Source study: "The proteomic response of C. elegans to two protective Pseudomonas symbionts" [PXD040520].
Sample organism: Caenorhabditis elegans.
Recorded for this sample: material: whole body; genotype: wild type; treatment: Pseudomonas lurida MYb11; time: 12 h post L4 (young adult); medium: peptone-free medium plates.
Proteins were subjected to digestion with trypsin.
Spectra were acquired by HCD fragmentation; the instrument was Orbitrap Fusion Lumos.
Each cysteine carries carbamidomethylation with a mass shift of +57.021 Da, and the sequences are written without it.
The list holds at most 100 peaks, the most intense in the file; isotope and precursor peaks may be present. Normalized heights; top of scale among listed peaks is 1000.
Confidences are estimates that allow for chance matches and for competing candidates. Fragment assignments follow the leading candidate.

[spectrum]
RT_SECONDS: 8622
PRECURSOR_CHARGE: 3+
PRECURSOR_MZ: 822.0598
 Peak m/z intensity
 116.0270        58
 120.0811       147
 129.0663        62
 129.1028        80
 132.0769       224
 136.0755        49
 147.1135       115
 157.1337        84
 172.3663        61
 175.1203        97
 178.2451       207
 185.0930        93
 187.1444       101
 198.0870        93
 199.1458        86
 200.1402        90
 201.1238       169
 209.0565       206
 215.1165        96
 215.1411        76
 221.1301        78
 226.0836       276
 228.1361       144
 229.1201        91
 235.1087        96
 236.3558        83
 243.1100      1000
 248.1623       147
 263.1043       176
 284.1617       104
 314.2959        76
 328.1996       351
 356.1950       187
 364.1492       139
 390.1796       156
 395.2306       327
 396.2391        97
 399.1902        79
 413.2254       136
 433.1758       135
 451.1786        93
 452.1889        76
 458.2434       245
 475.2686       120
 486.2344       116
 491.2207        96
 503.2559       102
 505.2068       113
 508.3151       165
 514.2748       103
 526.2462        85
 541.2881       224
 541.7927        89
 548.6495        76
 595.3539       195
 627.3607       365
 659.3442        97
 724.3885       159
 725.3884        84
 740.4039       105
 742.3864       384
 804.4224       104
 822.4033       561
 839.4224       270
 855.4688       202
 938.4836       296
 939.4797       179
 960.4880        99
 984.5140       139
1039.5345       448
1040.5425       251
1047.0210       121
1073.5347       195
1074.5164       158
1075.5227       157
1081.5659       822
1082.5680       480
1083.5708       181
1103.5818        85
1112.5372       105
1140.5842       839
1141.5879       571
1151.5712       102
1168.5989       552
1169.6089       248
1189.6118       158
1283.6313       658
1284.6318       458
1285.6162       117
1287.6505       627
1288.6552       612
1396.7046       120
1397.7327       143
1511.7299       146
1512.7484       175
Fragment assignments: 175.1203: y1; 413.2254: y3; 514.2748: y4; 627.3607: y5; 742.3864: y6; 855.4688: y7; 984.5140: y8; 1081.5659: y9; 541.2881: y9^2; 1168.5989: y10; 1283.6313: y11; 1396.7046: y12; 1511.7299: y13; 243.1100: b2; 390.1796: b3; 505.2068: b4; 1151.5712: y10-NH3; 226.0836: b2-NH3; 215.1165: a2; 364.1492: internal TFD; 120.0811: imm. F; 541.7927: y9^2 13C; 1082.5680: y9 13C; 1083.5708: y9 13C2; 1169.6089: y10 13C; 1284.6318: y11 13C
Proposed peptides: {"NQFDLSTFDIDSPEIDLTHTR": 0.99}
Molecular formula: C107H162N28O39; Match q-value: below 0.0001; Protein match: Protein phosphatase 1 regulatory subunit SDS22 homolog (sds-22, P45969)
Probable second peptide in the scan: GANLFTTVDESIFTK, charge 2, m/z 821.92; its peaks: 129.0663: b2; 147.1135: y1; 248.1623: y2; 356.1950: b4; 395.2306: y3; 508.3151: y4; 724.3885: y6; 804.4224: b8; 839.4224: y7; 938.4836: y8; 1039.5345: y9; 1140.5842: y10; 1287.6505: y11